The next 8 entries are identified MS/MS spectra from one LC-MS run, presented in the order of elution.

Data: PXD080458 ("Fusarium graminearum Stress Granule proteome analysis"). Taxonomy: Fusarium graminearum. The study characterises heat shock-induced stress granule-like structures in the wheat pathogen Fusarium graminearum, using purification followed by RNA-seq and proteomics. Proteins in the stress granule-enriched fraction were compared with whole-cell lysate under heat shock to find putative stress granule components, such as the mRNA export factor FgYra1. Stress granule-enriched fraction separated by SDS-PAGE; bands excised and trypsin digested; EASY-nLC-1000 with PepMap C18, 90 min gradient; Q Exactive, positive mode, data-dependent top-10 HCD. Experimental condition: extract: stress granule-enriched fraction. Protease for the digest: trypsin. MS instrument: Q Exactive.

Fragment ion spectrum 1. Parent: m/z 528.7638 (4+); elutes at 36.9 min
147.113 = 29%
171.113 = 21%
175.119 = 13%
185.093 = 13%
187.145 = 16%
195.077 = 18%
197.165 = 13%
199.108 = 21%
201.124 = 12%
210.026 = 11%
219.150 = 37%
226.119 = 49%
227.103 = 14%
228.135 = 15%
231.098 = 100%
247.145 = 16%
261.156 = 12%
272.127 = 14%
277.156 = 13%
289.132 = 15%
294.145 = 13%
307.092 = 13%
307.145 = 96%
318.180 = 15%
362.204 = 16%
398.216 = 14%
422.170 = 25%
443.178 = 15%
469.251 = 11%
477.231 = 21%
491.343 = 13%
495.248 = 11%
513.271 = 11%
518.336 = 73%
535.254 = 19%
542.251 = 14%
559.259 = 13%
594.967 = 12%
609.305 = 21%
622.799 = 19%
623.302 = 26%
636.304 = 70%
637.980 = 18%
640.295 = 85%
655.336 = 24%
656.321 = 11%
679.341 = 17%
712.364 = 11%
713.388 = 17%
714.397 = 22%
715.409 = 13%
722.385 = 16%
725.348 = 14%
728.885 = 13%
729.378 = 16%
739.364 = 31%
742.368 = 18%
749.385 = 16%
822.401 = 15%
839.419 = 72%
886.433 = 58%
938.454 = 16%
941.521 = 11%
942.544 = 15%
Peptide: NPETDVVIKDDHITLDC(cam)K - firm
Fragment assignments: 147.113 is y1, 307.145 is y2, 422.170 is y3, 535.254 is y4, 636.304 is y5, 749.385 is y6, 886.433 is y7, 622.799 is y10^2+, 679.341 is y11^2+, 728.885 is y12^2+, 289.132 is y2-H2O, 195.077 is b2-NH3, 443.178 is internal PETD, 623.302 is y10^2+ isotope
Likely interfering peptide: KIYIPQPSWANHK, 3+, precursor 527.96. Ions: 398.216 is y3, 469.251 is y4, 518.336 is b4, 839.419 is y7

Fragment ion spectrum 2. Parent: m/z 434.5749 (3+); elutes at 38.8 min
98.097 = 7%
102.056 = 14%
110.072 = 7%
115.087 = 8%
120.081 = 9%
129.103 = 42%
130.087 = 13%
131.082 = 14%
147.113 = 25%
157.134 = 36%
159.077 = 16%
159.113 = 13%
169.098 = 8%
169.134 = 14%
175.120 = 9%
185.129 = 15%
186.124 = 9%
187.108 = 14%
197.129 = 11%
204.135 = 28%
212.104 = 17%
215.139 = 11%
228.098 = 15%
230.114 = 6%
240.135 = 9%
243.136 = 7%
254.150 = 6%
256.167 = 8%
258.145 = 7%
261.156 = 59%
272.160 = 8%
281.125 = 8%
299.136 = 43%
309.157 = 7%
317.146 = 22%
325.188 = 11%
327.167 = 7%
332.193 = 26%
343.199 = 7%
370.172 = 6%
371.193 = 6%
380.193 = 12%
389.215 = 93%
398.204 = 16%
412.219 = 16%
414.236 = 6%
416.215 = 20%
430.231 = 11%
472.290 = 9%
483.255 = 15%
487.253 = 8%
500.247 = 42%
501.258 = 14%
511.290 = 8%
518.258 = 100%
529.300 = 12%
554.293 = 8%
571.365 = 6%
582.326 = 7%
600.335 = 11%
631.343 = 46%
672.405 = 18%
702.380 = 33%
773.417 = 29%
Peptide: VSASAIAAIEGAGGK - firm
Fragment assignments: 147.113 is y1, 204.135 is y2, 261.156 is y3, 131.082 is y3^2+, 332.193 is y4, 389.215 is y5, 518.258 is y6, 631.343 is y7, 702.380 is y8, 773.417 is y9, 187.108 is b2, 258.145 is b3, 416.215 is b5, 529.300 is b6, 600.335 is b7, 129.103 is y1-H2O, 130.087 is y1-NH3, 186.124 is y2-H2O, 500.247 is y6-H2O, 169.098 is b2-H2O, 240.135 is b3-H2O, 327.167 is b4-H2O, 398.204 is b5-H2O, 511.290 is b6-H2O, 582.326 is b7-H2O, 159.113 is a2, 157.134 is internal AI-CO, 159.077 is internal SA, 185.129 is internal AI, 212.104 is internal ASA-H2O, 215.139 is internal IE-CO, 230.114 is internal ASA, 243.136 is internal IE, 254.150 is internal SAI-H2O, 256.167 is internal AIA, 272.160 is internal SAI, 317.146 is internal SASA, 343.199 is internal ASAI, 371.193 is internal AIEG, 102.056 is immonium E

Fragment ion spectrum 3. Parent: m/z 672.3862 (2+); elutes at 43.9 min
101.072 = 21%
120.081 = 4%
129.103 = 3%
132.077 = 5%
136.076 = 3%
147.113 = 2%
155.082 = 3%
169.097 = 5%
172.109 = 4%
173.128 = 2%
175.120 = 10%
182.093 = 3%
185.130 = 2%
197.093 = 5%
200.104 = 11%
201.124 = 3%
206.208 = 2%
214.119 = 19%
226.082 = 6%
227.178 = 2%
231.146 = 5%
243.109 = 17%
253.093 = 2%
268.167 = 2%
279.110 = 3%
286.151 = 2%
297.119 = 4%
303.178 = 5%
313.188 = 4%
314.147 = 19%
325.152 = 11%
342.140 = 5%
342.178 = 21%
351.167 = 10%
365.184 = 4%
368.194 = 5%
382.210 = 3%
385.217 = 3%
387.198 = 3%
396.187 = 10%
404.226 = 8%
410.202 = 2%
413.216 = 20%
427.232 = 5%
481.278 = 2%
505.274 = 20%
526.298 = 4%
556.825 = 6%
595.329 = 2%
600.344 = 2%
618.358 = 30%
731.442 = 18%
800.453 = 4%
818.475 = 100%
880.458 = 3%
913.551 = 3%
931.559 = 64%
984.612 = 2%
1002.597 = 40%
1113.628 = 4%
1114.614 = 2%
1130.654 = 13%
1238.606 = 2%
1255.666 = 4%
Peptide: VNQAISLLTTGAR - firm
Fragment assignments: 175.120 is y1, 303.178 is y3, 404.226 is y4, 505.274 is y5, 618.358 is y6, 731.442 is y7, 818.475 is y8, 931.559 is y9, 1002.597 is y10, 1130.654 is y11, 214.119 is b2, 342.178 is b3, 413.216 is b4, 526.298 is b5, 286.151 is y3-NH3, 387.198 is y4-NH3, 600.344 is y6-H2O, 913.551 is y9-H2O, 1113.628 is y11-NH3, 556.825 is y11-H2O^2+, 197.093 is b2-NH3, 325.152 is b3-NH3, 396.187 is b4-NH3, 385.217 is a4, 172.109 is internal QA-CO, 173.128 is internal IS-CO, 185.130 is internal AI, 200.104 is internal QA, 201.124 is internal IS, 227.178 is internal LL, 243.109 is internal NQ, 313.188 is internal QAI, 314.147 is internal NQA, 427.232 is internal NQAI, 101.072 is immonium Q

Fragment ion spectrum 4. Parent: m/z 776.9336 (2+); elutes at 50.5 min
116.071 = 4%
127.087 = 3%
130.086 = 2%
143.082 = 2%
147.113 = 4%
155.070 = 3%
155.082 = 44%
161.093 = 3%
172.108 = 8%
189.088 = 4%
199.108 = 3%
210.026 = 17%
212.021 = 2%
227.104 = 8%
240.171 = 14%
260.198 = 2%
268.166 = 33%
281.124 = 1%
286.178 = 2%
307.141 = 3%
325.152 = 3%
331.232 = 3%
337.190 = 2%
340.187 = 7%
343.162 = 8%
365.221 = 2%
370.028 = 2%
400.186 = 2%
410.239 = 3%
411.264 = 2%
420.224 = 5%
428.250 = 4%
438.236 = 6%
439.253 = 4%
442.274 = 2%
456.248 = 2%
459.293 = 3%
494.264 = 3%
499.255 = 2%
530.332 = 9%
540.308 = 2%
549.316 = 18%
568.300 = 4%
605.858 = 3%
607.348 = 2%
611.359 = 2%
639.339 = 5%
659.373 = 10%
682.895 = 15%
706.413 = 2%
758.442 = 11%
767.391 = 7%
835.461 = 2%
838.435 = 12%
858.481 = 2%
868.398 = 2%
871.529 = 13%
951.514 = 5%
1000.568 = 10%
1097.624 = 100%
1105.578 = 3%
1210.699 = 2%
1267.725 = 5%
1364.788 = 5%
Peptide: STPGLPELVEAQAIK - firm
Fragment assignments: 147.113 is y1, 260.198 is y2, 331.232 is y3, 459.293 is y4, 530.332 is y5, 659.373 is y6, 758.442 is y7, 871.529 is y8, 1000.568 is y9, 1097.624 is y10, 549.316 is y10^2+, 1210.699 is y11, 605.858 is y11^2+, 1267.725 is y12, 1364.788 is y13, 682.895 is y13^2+, 189.088 is b2, 343.162 is b4, 456.248 is b5, 130.086 is y1-NH3, 540.308 is y10-H2O^2+, 325.152 is b4-H2O, 438.236 is b5-H2O, 161.093 is a2, 428.250 is a5, 127.087 is internal PG-CO, 155.082 is internal PG, 199.108 is internal TP, 227.104 is internal PE, 268.166 is internal PGL, 340.187 is internal LPE, 365.221 is internal PGLP, 400.186 is internal EAQA, 439.253 is internal PELV, 494.264 is internal PGLPE, 568.300 is internal PELVE, 607.348 is internal PGLPEL, 639.339 is internal PELVEA

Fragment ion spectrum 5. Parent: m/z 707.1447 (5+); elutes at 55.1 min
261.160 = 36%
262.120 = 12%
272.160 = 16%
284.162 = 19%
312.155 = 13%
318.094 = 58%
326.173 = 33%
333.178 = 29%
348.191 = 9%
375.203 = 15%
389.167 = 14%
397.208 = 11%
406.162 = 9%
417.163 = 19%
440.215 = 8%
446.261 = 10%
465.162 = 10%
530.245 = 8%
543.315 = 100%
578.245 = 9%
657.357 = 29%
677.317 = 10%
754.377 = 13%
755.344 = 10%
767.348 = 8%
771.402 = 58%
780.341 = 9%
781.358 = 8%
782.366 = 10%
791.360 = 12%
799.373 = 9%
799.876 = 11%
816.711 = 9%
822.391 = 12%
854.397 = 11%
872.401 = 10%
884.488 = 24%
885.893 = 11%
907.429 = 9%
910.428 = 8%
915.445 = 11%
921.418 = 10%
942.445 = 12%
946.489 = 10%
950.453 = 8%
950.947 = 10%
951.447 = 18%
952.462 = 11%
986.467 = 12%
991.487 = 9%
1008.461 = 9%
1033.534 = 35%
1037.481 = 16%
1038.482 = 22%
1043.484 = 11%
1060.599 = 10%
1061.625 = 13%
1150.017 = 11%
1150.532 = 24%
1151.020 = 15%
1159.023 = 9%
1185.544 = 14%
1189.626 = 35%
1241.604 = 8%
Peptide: LFSDDVLNFPEHHFGLGPHDTNSALNNPLDAK - good
Fragment assignments: 333.178 is y3, 446.261 is y4, 543.315 is y5, 272.160 is y5^2+, 657.357 is y6, 771.402 is y7, 884.488 is y8, 952.462 is y26^3+, 261.160 is b2, 348.191 is b3, 578.245 is b5, 677.317 is b6, 754.377 is y7-NH3, 318.094 is internal SDD, 326.173 is internal PLD, 375.203 is internal LNF, 397.208 is internal PLDA, 417.163 is internal SDDV, 440.215 is internal NPLD, 465.162 is internal FSDD

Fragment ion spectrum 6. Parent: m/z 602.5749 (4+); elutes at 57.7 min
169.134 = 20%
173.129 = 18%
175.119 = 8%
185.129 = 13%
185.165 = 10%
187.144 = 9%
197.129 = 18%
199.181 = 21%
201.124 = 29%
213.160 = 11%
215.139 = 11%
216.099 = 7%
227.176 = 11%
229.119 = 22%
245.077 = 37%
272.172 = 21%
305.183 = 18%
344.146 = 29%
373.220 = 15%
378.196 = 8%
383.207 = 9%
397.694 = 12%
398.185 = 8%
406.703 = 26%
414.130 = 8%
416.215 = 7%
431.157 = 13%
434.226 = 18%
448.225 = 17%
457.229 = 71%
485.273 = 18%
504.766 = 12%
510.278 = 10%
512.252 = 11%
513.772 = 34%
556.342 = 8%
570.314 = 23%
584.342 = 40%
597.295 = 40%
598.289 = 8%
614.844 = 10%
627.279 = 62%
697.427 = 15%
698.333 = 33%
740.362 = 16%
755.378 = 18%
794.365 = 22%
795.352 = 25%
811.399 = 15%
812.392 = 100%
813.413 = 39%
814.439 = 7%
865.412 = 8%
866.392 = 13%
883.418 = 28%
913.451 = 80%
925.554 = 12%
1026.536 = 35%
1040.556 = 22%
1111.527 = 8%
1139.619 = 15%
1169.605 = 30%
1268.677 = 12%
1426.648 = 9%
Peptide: KAGLDVLDIDEVILTGGTSHTPR - firm
Fragment assignments: 175.119 is y1, 272.172 is y2, 373.220 is y3, 510.278 is y4, 755.378 is y7, 378.196 is y7^2+, 406.703 is y8^2+, 913.451 is y9, 457.229 is y9^2+, 1026.536 is y10, 513.772 is y10^2+, 1139.619 is y11, 570.314 is y11^2+, 485.273 is b5, 584.342 is b6, 697.427 is b7, 1040.556 is b10, 1169.605 is b11, 1268.677 is b12, 448.225 is y9-H2O^2+, 504.766 is y10-H2O^2+, 185.165 is internal VL-CO, 187.144 is internal LT-CO, 197.129 is internal LT-H2O, 199.181 is internal IL-CO, 201.124 is internal LD-CO, 213.160 is internal VL, 215.139 is internal LT, 216.099 is internal TGG, 227.176 is internal IL, 229.119 is internal LD, 245.077 is internal DE, 344.146 is internal DID
Likely interfering peptide: LAPVWEDLANTYESAK, 3+, precursor 602.97. Ions: 185.129 is b2, 305.183 is y3, 434.226 is y4, 698.333 is y6, 811.399 is b7, 883.418 is y8, 1111.527 is y10, 1426.648 is y12

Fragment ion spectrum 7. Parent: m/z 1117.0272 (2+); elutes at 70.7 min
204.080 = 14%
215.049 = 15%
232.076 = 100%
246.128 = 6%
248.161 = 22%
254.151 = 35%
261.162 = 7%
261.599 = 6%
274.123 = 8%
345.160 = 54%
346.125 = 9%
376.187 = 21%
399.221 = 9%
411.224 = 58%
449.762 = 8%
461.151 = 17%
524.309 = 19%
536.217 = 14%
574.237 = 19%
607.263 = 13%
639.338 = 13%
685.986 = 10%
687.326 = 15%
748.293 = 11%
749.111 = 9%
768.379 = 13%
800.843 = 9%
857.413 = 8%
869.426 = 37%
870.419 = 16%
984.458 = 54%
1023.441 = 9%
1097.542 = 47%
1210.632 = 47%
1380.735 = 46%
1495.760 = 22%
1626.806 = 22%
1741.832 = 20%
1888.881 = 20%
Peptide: AC(cam)LFDMDGLLLDTEDIYTK - firm
Fragment assignments: 248.161 is y2, 411.224 is y3, 524.309 is y4, 639.338 is y5, 768.379 is y6, 869.426 is y7, 984.458 is y8, 1097.542 is y9, 1210.632 is y10, 1380.735 is y12, 1495.760 is y13, 1626.806 is y14, 1741.832 is y15, 1888.881 is y16, 232.076 is b2, 345.160 is b3, 607.263 is b5, 1023.441 is b9, 204.080 is a2, 246.128 is internal C(cam)L-CO, 261.162 is internal LF, 274.123 is internal C(cam)L, 346.125 is internal DTE, 376.187 is internal LFD, 461.151 is internal DTED, 536.217 is internal C(cam)LFD

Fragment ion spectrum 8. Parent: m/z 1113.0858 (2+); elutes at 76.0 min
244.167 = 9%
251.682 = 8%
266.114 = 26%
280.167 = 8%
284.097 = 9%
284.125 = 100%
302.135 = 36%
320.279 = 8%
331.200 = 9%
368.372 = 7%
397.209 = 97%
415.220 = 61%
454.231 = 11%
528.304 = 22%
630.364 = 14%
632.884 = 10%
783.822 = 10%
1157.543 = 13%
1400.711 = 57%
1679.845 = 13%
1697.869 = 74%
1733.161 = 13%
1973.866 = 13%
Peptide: (ac)-ASTLLPSLPQDITTDWLSPK - good
Fragment assignments: 244.167 is y2, 331.200 is y3, 630.364 is y5, 1400.711 is y12, 1697.869 is y15, 302.135 is b3, 415.220 is b4, 528.304 is b5, 284.125 is b3-H2O, 397.209 is b4-H2O, 454.231 is internal LPQD